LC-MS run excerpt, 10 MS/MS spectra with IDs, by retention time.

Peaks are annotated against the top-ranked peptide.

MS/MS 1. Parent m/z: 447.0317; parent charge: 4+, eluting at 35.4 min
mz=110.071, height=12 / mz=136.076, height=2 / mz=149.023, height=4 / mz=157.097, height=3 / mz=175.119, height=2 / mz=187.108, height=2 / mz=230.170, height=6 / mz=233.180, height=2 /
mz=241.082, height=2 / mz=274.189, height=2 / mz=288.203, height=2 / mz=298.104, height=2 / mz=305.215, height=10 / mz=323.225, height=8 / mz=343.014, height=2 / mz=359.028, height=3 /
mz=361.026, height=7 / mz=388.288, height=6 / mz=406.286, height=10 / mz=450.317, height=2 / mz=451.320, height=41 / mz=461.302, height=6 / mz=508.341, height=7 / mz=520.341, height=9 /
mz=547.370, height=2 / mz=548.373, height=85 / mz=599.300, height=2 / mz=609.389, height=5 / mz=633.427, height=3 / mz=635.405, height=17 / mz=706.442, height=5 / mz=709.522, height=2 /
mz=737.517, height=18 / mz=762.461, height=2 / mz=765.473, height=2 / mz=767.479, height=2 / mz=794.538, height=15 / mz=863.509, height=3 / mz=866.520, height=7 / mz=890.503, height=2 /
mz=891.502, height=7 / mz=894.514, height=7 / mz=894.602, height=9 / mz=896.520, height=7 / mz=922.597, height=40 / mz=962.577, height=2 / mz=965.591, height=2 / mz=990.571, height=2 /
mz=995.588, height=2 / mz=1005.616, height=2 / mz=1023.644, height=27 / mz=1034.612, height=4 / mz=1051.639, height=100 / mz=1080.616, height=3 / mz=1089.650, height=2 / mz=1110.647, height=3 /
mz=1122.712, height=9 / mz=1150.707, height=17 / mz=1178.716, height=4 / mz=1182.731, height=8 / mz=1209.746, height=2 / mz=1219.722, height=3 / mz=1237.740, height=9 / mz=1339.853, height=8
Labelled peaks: y1 +K[TMTpro] at 451.32 | y2 +P at 548.37 | y3 +S at 635.41 | y5 +EV at 863.51 | b1 +[TMTpro]-K[TMTpro] at 737.52 | b2 +G at 794.54 | b3 +Q at 922.60 | b4 +E at 1051.64 | b5 +V at 1150.71 | b6 +S at 1237.74 | b4-NH3 at 1034.61 | b6-H2O at 1219.72 | a1 at 709.52 | a3 at 894.60 | a4 at 1023.64 | a5 at 1122.71 | a6 at 1209.75 | internal VS at 187.11 | cleaved tag at 305.22
Best match: [TMTpro]-K[TMTpro]GQEVSPK[TMTpro]
P(correct): 0.99
Bonds covered: 7 of 7

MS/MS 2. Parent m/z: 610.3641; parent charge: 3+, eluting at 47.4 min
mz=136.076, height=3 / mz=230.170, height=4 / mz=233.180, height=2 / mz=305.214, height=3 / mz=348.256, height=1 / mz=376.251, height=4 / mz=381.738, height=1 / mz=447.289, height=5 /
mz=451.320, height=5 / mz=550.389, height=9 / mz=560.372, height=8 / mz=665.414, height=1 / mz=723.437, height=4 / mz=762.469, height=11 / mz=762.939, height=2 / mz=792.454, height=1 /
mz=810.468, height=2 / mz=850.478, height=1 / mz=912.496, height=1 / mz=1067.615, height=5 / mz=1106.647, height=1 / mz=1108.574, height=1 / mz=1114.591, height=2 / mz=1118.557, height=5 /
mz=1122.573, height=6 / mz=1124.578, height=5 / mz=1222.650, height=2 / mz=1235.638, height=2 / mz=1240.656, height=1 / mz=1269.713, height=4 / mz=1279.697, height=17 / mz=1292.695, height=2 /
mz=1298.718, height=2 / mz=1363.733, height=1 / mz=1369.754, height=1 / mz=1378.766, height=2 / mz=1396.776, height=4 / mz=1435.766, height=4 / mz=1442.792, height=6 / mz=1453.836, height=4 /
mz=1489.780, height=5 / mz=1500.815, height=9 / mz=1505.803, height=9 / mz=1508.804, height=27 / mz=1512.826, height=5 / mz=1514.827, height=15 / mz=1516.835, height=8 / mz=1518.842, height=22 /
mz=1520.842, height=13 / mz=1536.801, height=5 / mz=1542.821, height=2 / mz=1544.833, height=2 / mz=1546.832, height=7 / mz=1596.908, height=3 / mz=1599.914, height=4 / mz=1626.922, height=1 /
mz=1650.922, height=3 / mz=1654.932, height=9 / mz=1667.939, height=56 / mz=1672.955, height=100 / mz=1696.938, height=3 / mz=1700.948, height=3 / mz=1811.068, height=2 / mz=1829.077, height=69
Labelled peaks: y1 +K[TMTpro] at 451.32 | y2 +V at 550.39 | y3 +D at 665.41 | y4 +P at 762.47 | y4^2 at 381.74 | y7 +STR at 1106.65 | y8 +Y at 1269.71 | y10 +AI at 1453.84 | b1 +[TMTpro]-A at 376.25 | b2 +A at 447.29 | b3 +I at 560.37 | b4 +Y at 723.44 | b5 +S at 810.47 | b7 +TR at 1067.62 | b9 +PD at 1279.70 | b10 +V at 1378.77 | b5-H2O at 792.45 | a1 at 348.26 | prec at 1829.08 | imm Y at 136.08 | cleaved tag at 305.21
Best match: [TMTpro]-AAIYSTRPDVK[TMTpro]
P(correct): 0.99
Bonds covered: 9 of 10

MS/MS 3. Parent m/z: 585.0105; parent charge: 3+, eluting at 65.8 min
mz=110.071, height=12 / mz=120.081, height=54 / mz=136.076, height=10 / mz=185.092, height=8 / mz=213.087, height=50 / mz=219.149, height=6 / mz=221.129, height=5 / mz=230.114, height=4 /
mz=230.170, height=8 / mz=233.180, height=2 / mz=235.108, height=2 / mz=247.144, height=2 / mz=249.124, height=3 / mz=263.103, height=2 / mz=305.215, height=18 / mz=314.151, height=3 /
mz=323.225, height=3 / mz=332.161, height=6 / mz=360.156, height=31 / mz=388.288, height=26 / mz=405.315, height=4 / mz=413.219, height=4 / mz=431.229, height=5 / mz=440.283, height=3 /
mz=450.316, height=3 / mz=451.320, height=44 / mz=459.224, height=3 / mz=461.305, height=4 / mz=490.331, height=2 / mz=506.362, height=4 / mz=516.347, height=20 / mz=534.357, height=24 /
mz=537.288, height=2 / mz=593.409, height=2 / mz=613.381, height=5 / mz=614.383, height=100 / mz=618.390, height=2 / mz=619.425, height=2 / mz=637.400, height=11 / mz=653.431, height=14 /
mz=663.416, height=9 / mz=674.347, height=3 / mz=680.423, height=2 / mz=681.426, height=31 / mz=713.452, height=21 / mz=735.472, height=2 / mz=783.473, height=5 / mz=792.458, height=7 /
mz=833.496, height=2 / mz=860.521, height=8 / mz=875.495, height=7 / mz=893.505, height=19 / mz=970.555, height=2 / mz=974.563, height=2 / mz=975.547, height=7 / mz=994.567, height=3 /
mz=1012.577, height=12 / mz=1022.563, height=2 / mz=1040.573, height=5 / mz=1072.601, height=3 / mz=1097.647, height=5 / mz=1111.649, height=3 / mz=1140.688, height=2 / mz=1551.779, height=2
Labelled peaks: y1 +K[TMTpro] at 451.32 | y2 +Y at 614.38 | y3 +V at 713.45 | y4 +F at 860.52 | y5 +D at 975.55 | y6 +P at 1072.60 | b2 +K[TMTpro]T at 534.36 | b3 +F at 681.43 | b5 +PD at 893.51 | b6 +F at 1040.57 | b2-H2O at 516.35 | b3-H2O at 663.42 | b5-H2O at 875.50 | b6-H2O at 1022.56 | a1 at 405.32 | a2 at 506.36 | a3 at 653.43 | a6 at 1012.58 | internal PD-CO at 185.09 | internal PD at 213.09 | internal FV-CO at 219.15 | internal TF-CO at 221.13 | internal DF-CO at 235.11 | internal FV at 247.14 | internal TF at 249.12 | internal DF at 263.10 | internal FPD at 360.16 | internal PDFV at 459.22 | imm F at 120.08 | imm Y at 136.08 | cleaved tag at 305.22
Best match: K[TMTpro]TFPDFVYK[TMTpro]
P(correct): 0.85
Next best: [TMTpro]-KTFPDFVYK[TMTpro] (confidence 0.15)
Localization is not certain.
Bonds covered: 7 of 8

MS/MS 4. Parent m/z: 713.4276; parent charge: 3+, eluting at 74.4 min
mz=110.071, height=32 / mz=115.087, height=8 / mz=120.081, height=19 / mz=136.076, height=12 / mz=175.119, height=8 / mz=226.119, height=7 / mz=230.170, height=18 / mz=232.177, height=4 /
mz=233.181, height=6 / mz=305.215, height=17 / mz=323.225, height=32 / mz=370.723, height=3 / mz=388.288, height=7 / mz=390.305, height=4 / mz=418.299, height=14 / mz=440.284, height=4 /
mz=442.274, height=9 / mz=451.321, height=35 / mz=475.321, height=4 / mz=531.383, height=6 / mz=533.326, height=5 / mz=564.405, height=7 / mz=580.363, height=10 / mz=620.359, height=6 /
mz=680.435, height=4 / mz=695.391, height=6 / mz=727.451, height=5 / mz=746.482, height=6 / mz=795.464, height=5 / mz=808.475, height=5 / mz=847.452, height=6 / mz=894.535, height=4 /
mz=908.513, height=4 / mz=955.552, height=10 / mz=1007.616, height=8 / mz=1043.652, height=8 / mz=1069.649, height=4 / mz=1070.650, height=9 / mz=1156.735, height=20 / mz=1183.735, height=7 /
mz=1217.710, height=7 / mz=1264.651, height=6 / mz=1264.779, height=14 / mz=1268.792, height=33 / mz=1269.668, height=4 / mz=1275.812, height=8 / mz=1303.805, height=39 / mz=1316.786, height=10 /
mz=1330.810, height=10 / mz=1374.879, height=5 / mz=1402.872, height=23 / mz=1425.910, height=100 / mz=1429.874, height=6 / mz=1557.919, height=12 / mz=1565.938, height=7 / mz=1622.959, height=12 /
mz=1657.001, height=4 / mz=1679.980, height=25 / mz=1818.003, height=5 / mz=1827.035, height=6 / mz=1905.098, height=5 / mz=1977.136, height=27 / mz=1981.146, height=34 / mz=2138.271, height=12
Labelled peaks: y1 +K[TMTpro] at 451.32 | y2 +E at 580.36 | y3 +D at 695.39 | y4 +L at 808.48 | y5 +F at 955.55 | b4 at 1070.65 | b5 +I at 1183.74 | b6 +F at 1330.81 | prec at 2138.27 | imm F at 120.08 | cleaved tag at 305.22
Best match: [TMTpro]-FK[TMTpro]GEIFLDEK[TMTpro]
P(correct): 0.90
Bonds covered: 6 of 9

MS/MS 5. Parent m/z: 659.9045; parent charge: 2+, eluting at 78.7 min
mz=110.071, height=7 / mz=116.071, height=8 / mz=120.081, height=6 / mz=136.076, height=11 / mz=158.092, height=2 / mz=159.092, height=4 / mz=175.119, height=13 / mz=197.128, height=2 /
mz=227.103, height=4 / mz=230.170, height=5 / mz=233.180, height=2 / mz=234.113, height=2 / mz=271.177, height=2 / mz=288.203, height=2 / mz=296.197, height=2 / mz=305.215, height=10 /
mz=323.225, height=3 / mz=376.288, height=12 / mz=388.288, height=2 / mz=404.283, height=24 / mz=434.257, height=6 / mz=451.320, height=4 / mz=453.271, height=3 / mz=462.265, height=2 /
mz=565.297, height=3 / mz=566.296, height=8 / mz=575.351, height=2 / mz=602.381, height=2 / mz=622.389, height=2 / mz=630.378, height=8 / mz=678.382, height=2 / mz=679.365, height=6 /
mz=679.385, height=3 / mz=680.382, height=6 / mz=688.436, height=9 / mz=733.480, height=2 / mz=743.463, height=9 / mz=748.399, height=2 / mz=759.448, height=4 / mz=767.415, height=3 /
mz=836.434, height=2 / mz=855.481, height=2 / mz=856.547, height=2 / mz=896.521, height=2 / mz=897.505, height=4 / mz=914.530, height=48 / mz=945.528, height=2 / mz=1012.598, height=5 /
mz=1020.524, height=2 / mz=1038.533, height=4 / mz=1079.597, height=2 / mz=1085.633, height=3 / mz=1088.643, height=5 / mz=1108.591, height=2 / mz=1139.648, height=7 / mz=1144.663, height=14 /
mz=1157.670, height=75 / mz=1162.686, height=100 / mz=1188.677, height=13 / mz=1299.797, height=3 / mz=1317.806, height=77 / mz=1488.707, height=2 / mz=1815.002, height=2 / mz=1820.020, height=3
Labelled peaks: y1 +R at 175.12 | y2 +I at 288.20 | y4 +SS at 462.27 | y5 +I at 575.35 | y6 +I at 688.44 | y8 +PE at 914.53 | b1 +[TMTpro]-V at 404.28 | b3 +PE at 630.38 | b4 +I at 743.46 | b5 +I at 856.55 | y1-NH3 at 158.09 | y2-NH3 at 271.18 | y8-H2O at 896.52 | y8-NH3 at 897.51 | b7-H2O at 1012.60 | a1 at 376.29 | a3 at 602.38 | prec at 1317.81 | internal PEII at 453.27 | cleaved tag at 305.22
Best match: [TMTpro]-VPEIISSIR with an M+1 precursor
P(correct): 0.90
Bonds covered: 6 of 8

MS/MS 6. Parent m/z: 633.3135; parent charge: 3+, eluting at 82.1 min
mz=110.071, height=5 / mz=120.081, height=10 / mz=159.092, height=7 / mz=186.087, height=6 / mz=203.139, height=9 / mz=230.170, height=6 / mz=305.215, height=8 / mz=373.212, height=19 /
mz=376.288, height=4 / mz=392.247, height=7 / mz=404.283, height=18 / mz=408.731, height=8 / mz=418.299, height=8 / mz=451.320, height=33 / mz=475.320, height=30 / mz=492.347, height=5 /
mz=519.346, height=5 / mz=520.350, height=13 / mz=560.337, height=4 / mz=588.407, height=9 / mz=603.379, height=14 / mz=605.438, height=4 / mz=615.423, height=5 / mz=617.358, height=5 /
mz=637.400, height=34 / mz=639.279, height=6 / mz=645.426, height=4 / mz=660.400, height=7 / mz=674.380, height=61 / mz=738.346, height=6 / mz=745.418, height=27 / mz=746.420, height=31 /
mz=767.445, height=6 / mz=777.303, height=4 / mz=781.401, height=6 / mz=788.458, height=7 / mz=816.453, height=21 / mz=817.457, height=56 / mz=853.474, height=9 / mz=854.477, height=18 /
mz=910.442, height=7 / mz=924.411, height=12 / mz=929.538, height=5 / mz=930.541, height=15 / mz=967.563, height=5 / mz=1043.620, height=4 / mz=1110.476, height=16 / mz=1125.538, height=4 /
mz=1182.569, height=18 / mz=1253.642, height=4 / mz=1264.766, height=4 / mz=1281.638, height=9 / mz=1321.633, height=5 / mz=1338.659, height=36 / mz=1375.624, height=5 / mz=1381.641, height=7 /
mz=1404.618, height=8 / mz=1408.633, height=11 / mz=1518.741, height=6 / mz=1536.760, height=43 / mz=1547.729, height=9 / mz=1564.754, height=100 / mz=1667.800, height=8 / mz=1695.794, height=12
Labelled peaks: y2 +AL at 203.14 | y9 at 924.41 | y11 +GE at 1110.48 | b1 +[TMTpro]-V at 404.28 | b2 +A at 475.32 | b3 +Q at 603.38 | b4 +G at 660.40 | b5 +Q at 788.46 | b9 at 1182.57 | b10 +V at 1281.64 | b11 +G at 1338.66 | b13 +PE at 1564.75 | b14 +M at 1695.79 | b11-NH3 at 1321.63 | b13-NH3 at 1547.73 | a1 at 376.29 | a10 at 1253.64 | a13 at 1536.76 | a14 at 1667.80 | cleaved tag at 305.22
Best match: [TMTpro]-VAQGQGEGEVGPEMAL, carrying a sodium ion in place of a proton (+21.982 Da) at an undetermined site
P(correct): 0.90

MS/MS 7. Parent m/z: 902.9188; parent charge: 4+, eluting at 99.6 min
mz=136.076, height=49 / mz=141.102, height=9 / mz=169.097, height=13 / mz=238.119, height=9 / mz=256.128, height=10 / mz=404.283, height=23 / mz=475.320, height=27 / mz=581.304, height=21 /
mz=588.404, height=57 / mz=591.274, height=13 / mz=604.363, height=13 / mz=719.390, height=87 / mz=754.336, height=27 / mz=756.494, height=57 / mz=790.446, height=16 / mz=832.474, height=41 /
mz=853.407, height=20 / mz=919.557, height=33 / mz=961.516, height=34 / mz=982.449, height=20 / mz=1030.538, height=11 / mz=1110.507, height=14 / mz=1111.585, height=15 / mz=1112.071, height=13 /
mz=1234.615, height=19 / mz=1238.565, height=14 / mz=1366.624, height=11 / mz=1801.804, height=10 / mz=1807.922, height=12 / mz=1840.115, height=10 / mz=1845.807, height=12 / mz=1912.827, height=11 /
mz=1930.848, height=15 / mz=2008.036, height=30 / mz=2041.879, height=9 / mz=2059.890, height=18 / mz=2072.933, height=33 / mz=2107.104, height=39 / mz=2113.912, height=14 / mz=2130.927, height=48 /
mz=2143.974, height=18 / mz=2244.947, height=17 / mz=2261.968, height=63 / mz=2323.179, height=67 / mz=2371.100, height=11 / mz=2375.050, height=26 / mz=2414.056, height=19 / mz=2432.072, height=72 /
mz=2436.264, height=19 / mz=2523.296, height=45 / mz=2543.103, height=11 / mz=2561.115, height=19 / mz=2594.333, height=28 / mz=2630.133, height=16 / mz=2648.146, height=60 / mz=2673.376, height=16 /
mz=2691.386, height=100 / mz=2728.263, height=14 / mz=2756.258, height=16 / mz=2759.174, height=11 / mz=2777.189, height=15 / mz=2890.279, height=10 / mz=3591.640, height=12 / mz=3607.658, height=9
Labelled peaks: y5 at 591.27 | y6 +Y at 754.34 | y7 +V at 853.41 | y8 +E at 982.45 | y9 +Q at 1110.51 | y10 +Q at 1238.57 | y11 +Q at 1366.62 | y16 at 1930.85 | y17 +E at 2059.89 | y18 +A at 2130.93 | y19 +M at 2261.97 | y20 +L at 2375.05 | y21 +G at 2432.07 | y22 +E at 2561.12 | y23 +S at 2648.15 | y24 +E at 2777.19 | y25 +L at 2890.28 | b1 +[TMTpro]-V at 404.28 | b2 +A at 475.32 | b3 +E at 604.36 | b4 +D at 719.39 | b5 +L at 832.47 | b6 +E at 961.52 | b9 +SEG at 1234.62 | b14 at 1845.81 | b16 +VQ at 2072.93 | b17 +A at 2143.97 | b19 +VQ at 2371.10 | b22 +QQE at 2756.26 | y16-H2O at 1912.83 | y17-H2O at 2041.88 | y18-NH3 at 2113.91 | y19-NH3 at 2244.95 | y21-H2O at 2414.06 | y22-H2O at 2543.10 | y23-H2O at 2630.13 | y24-H2O at 2759.17 | b7-H2O at 1030.54 | a22 at 2728.26 | imm Y at 136.08
Best match: [TMTpro]-VAEDLESEGLMAEEVQAVQQQEVYGMMPR with a calcium ion in place of two protons (+37.947 Da); the site is not settled
P(correct): 0.90

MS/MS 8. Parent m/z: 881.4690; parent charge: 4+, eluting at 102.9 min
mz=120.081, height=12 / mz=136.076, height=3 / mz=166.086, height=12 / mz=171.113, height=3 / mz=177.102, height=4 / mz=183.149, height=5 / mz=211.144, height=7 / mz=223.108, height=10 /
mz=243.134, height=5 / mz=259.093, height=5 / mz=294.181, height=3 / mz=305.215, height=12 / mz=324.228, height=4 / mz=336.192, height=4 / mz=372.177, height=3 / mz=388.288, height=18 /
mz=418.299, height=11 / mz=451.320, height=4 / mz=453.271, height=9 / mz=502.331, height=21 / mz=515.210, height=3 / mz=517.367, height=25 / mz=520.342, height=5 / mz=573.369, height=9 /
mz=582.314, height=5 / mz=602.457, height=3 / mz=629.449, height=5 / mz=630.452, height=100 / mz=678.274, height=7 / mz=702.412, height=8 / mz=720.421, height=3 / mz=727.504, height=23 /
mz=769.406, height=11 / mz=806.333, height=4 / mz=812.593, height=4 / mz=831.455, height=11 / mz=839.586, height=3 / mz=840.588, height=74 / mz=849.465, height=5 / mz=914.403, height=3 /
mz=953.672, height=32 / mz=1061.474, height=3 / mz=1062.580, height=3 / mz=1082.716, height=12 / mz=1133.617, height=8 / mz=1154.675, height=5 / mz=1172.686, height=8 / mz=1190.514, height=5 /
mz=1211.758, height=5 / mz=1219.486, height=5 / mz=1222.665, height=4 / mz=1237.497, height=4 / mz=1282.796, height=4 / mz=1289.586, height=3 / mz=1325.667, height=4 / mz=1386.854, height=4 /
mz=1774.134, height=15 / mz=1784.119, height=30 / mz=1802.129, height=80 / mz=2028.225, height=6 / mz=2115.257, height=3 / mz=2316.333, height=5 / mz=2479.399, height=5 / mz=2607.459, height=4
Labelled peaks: y1 +F at 166.09 | y2 +G at 223.11 | y3 +I at 336.19 | b1 +[TMTpro]-I at 418.30 | b2 +V at 517.37 | b3 +I at 630.45 | b4 +P at 727.50 | b5 +L at 840.59 | b6 +I at 953.67 | b7 +E at 1082.72 | b8 +E at 1211.76 | b9 +A at 1282.80 | b11 +SK[TMTpro] at 1802.13 | b13 +PE at 2028.23 | b14 +S at 2115.26 | b16 +SN at 2316.33 | b17 +Y at 2479.40 | b19 +GA at 2607.46 | b11-H2O at 1784.12 | a3 at 602.46 | a5 at 812.59 | a11 at 1774.13 | internal IG at 171.11 | internal IP-CO at 183.15 | internal IP at 211.14 | internal IE at 243.13 | internal EE at 259.09 | internal IPL at 324.23 | internal IEE at 372.18 | internal PLIE at 453.27 | internal SK[TMTpro]-H2O at 502.33 | internal PESSN at 515.21 | internal SK[TMTpro] at 520.34 | internal PLIEE at 582.31 | internal PESSNY at 678.27 | internal EASK[TMTpro] at 720.42 | imm F at 120.08 | imm Y at 136.08 | cleaved tag at 305.22
Best match: [TMTpro]-IVIPLIEEASK[TMTpro]PESSNYGASSSSTMIGF
P(correct): 0.99
Bonds covered: 18 of 27

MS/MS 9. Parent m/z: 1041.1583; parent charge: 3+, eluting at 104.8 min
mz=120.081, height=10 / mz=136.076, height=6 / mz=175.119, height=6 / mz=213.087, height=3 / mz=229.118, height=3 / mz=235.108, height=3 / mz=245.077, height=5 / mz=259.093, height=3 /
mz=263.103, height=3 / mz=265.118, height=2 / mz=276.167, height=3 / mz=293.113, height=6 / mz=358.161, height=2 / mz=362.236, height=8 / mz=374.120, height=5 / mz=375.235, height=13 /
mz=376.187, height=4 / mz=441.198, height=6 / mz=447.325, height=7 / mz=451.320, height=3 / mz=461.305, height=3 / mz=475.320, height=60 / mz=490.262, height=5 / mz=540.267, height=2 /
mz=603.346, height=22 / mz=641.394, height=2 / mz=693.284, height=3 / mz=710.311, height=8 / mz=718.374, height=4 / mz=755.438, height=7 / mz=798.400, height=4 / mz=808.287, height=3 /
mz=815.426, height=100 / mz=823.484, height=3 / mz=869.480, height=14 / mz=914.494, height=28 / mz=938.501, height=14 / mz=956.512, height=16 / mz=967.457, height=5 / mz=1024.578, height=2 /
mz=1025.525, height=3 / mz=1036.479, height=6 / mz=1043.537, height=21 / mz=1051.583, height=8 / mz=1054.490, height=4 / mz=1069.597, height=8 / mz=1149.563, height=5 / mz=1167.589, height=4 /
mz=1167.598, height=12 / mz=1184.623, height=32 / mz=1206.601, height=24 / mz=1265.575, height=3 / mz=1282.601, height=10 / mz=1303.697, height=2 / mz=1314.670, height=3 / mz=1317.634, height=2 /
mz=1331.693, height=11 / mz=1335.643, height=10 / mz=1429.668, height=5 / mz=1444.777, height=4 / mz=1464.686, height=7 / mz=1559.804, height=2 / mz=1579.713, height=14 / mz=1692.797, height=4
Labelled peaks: y1 +R at 175.12 | y2 +T at 276.17 | y3 +V at 375.24 | y4 +D at 490.26 | y5 +L at 603.35 | y6 +D at 718.37 | y7 +P at 815.43 | y8 +V at 914.49 | y9 +E at 1043.54 | y10 +Y at 1206.60 | y11 +E at 1335.64 | y12 +E at 1464.69 | y13 +D at 1579.71 | y14 +L at 1692.80 | b1 +[TMTpro]-G at 362.24 | b2 +L at 475.32 | b6 at 967.46 | b7 +S at 1054.49 | b9 +LD at 1282.60 | b10 +F at 1429.67 | y7-NH3 at 798.40 | y9-H2O at 1025.53 | y11-H2O at 1317.63 | b4-H3PO4 at 641.39 | b5-H3PO4 at 755.44 | b6-H3PO4 at 869.48 | b7-H3PO4 at 956.51 | b7-H2O at 1036.48 | b8-H3PO4 at 1069.60 | b8-H2O at 1149.56 | b9-H3PO4 at 1184.62 | b9-NH3 at 1265.58 | b10-H3PO4 at 1331.69 | b11-H3PO4 at 1444.78 | b12-H3PO4 at 1559.80 | a2 at 447.33 | internal PD at 213.09 | internal LD at 229.12 | internal DF-CO at 235.11 | internal DE at 245.08 | internal EE at 259.09 | internal DF at 263.10 | internal EY-CO at 265.12 | internal EY at 293.11 | internal LDE at 358.16 | internal DEE at 374.12 | internal LDF at 376.19 | internal EVPD at 441.20 | internal PDLDV at 540.27 | imm F at 120.08 | imm Y at 136.08
Best match: [TMTpro]-GLPS[Phospho]NNSLDFLDEEYEVPDLDVTR
P(correct): 0.98
Bonds covered: 19 of 23

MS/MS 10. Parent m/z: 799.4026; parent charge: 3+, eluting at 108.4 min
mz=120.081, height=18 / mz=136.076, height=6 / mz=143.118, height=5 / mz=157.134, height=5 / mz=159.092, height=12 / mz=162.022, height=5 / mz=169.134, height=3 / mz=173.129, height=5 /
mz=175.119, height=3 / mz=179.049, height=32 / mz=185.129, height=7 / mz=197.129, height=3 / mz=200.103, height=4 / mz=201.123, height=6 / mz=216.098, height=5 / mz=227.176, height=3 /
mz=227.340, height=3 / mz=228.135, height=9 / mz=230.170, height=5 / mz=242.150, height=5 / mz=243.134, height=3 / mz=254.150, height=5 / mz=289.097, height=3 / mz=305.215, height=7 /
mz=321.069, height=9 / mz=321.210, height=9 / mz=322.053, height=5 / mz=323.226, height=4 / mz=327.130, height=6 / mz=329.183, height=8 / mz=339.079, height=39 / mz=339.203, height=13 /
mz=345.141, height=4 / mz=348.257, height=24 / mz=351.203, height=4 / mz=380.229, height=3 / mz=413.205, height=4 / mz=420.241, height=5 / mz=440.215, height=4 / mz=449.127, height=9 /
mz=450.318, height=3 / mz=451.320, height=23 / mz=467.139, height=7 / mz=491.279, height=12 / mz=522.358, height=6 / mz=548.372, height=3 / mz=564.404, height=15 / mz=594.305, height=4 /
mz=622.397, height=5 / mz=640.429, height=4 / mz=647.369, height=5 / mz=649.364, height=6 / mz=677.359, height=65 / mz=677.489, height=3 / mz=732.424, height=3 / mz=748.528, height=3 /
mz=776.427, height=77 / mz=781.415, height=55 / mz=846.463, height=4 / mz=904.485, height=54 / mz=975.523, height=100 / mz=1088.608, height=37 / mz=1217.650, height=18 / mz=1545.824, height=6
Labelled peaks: y1 +C[Carbamidomethyl] at 179.05 | y2 +C[Carbamidomethyl] at 339.08 | y3 +Q at 467.14 | b1 +[TMTpro]-D at 420.24 | b2 +A at 491.28 | b3 +W at 677.36 | b4 +V at 776.43 | b5 +Q at 904.49 | b6 +A at 975.52 | b7 +I at 1088.61 | b8 +E at 1217.65 | b11 +SQI at 1545.82 | y2-H2O at 321.07 | y3-H2O at 449.13 | a3 at 649.36 | internal AI-CO at 157.13 | internal SL-CO at 173.13 | internal AI at 185.13 | internal QA at 200.10 | internal SL at 201.12 | internal SQ at 216.10 | internal IL at 227.18 | internal VQ at 228.14 | internal QI at 242.15 | internal IE at 243.13 | internal QC[Carbamidomethyl] at 289.10 | internal ESQ-H2O at 327.13 | internal SQI at 329.18 | internal ESQ at 345.14 | imm W at 159.09 | cleaved tag at 305.22
Best match: [TMTpro]-DAWVQAIESQILASLQC[Carbamidomethyl]C[Carbamidomethyl]
P(correct): 0.99
Bonds covered: 12 of 17

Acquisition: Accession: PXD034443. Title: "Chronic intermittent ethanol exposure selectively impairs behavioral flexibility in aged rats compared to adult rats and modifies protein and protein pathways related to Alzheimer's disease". The sample was sourced from Rattus norvegicus. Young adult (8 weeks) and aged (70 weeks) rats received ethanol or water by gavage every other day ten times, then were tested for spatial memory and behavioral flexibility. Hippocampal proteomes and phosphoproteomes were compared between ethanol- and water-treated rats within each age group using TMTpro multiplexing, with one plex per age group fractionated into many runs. Recorded for this sample: material: hippocampus; time: young adult (8 weeks old at start); tmt mix: ethanol gavage and water gavage rats; fraction: 10. Enzyme used for proteolysis: trypsin. Instrument for these spectra: Q Exactive HF.